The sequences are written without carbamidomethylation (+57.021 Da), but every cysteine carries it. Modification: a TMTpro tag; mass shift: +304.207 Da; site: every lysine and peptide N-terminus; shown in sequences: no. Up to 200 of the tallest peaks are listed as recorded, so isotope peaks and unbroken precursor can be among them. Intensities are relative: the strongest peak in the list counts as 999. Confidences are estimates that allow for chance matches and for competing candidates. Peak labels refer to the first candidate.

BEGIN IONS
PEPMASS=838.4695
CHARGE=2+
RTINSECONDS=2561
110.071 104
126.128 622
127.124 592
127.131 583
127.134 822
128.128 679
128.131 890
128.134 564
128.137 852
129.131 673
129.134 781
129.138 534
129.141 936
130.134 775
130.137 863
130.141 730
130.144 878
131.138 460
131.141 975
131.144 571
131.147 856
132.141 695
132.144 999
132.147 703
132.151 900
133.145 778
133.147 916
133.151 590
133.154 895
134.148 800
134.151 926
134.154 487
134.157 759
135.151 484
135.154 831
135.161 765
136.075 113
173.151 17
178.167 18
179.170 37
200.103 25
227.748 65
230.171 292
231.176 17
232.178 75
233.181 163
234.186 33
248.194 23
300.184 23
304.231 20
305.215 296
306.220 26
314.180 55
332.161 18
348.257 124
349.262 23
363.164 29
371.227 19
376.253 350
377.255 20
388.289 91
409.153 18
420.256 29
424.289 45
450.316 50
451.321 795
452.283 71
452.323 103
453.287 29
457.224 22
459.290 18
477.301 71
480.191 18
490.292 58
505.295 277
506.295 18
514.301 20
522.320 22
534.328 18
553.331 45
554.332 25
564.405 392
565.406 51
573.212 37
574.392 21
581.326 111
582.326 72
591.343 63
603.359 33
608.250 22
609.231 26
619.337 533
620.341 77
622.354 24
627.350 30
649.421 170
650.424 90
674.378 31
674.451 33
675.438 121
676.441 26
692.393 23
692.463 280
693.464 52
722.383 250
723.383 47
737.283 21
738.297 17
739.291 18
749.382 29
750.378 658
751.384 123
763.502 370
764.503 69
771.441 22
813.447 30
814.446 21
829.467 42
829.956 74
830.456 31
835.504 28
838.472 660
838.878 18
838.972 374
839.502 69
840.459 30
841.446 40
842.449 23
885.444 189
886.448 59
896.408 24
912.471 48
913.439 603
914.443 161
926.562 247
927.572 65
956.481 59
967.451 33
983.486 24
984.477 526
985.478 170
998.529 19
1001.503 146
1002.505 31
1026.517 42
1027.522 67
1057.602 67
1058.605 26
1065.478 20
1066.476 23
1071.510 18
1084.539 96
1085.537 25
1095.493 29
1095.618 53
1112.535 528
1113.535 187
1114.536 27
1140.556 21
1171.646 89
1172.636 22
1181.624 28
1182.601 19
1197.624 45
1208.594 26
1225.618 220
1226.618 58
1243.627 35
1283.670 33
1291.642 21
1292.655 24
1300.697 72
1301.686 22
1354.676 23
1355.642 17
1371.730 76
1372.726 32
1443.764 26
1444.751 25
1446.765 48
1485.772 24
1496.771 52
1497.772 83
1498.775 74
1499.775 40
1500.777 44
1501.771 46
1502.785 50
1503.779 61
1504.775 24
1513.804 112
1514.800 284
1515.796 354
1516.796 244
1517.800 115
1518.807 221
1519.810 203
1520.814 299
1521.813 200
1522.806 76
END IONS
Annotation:
  451.321 y1 +K
  564.405 y2 +I
  692.463 y3 +Q
  763.502 y4 +A
  926.562 y5 +Y
  1057.602 y6 +M
  1171.646 y7 +N
  1300.697 y8 +E
  376.253 b1 +A
  505.295 b2 +E
  619.337 b3 +N
  750.378 b4 +M
  913.439 b5 +Y
  984.477 b6 +A
  1112.535 b7 +Q
  1225.618 b8 +I
  674.451 y3-H2O
  675.438 y3-NH3
  1283.670 y8-NH3
  896.408 b5-NH3
  967.451 b6-NH3
  1208.594 b8-NH3
  348.257 a1
  477.301 a2
  591.343 a3
  722.383 a4
  885.444 a5
  956.481 a6
  1084.539 a7
  1197.624 a8
  829.467 p-H2O++
  829.956 p-NH3++
  838.472 p++
  200.103 int AQ
  363.164 int YAQ
  409.153 int NMY
  480.191 int NMYA
  136.075 Y immonium
  305.215 cleaved tag
  126.128 tag reporter
  127.124 tag reporter
  127.131 tag reporter
  127.134 tag reporter
  128.128 tag reporter
  128.131 tag reporter
  128.134 tag reporter
  128.137 tag reporter
  129.131 tag reporter
  129.134 tag reporter
  129.138 tag reporter
  129.141 tag reporter
  130.134 tag reporter
  130.137 tag reporter
  130.141 tag reporter
  130.144 tag reporter
  131.138 tag reporter
  131.141 tag reporter
  131.144 tag reporter
  131.147 tag reporter
  132.141 tag reporter
  132.144 tag reporter
  132.147 tag reporter
  132.151 tag reporter
  133.145 tag reporter
  133.147 tag reporter
  133.151 tag reporter
  133.154 tag reporter
  134.148 tag reporter
  134.151 tag reporter
  134.154 tag reporter
  134.157 tag reporter
  135.151 tag reporter
  135.154 tag reporter
  135.161 tag reporter
  306.220 cleaved tag 13C
  349.262 a1 13C
  377.255 b1 13C
  452.323 y1 13C
  506.295 b2 13C
  565.406 y2 13C
  620.341 b3 13C
  676.441 y3-NH3 13C
  693.464 y3 13C
  723.383 a4 13C
  751.384 b4 13C
  764.503 y4 13C
  830.456 p-NH3++ 13C
  838.972 p++ 13C
  886.448 a5 13C
  914.443 b5 13C
  927.572 y5 13C
  985.478 b6 13C
  1058.605 y6 13C
  1085.537 a7 13C
  1113.535 b7 13C
  1114.536 b7 13C2
  1226.618 b8 13C
Candidates, best first:
* AENMYAQIK [99%]
Modifications: only the fixed ones | Molecular formula: C62[13C]14H124N14[15N]4O21S | Theoretical neutral mass: 1674.9260 Da | Backbone bonds with an ion: 8 of 8 | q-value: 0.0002 | Taxon: Homo sapiens

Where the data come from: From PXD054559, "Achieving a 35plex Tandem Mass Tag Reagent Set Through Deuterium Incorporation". Source organism: Homo sapiens. The sample: material: cells. Digestion was done with trypsin. Frag. method: HCD.